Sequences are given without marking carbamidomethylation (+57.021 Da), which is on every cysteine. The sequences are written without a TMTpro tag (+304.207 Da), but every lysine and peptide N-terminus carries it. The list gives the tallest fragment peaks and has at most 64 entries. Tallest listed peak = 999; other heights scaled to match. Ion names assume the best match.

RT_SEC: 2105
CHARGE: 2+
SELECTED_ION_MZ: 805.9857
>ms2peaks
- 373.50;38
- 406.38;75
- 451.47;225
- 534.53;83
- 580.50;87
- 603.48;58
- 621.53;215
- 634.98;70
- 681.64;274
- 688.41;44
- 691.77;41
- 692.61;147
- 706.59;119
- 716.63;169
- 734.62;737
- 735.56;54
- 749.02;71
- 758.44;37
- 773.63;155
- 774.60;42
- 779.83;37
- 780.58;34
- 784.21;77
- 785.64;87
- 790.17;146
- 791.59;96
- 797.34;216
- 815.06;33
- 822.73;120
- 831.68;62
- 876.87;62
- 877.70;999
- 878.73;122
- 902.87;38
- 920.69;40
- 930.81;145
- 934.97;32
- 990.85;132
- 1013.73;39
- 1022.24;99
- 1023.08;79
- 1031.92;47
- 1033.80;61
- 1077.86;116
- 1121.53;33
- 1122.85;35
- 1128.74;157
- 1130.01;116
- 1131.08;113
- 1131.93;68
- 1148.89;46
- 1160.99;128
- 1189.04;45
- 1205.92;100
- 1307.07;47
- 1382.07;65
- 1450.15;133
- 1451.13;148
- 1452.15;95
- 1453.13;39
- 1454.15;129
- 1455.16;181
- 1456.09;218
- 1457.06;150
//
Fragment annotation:
y1	451.47
y2	580.50
y3	681.64
y5	877.70
y6	990.85
y7	1077.86
y8	1205.92
b1	406.38
b2	534.53
b3	621.53
b4	734.62
b5	831.68
b6	930.81
b7	1031.92
b4-H2O	716.63
b7-H2O	1013.73
a4	706.59
precursor-H2O 2+	797.34
b4 isotope	735.56
y5 isotope	878.73
Potential peptides:
- TQSLPVTEK (99%)
PTMs: only the fixed ones
Chemical formula: C59[13C]14H125N13[15N]4O22
Calculated monoisotopic mass: 1609.9536 Da
Share of listed intensity explained: 52%
Bond coverage: 8 of 8
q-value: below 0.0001
Protein match: Anillin (ANLN, Q9NQW6)
Location: 483-491
Protein's organism: Homo sapiens

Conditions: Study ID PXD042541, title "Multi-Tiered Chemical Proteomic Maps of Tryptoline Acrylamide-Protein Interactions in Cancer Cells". Source organism: Homo sapiens. Sample details: strain: Ramos; material: cells. Proteins were cut into peptides with trypsin. Fragmentation = CID. Fragment masses are of low resolution, good to about 0.5 m/z.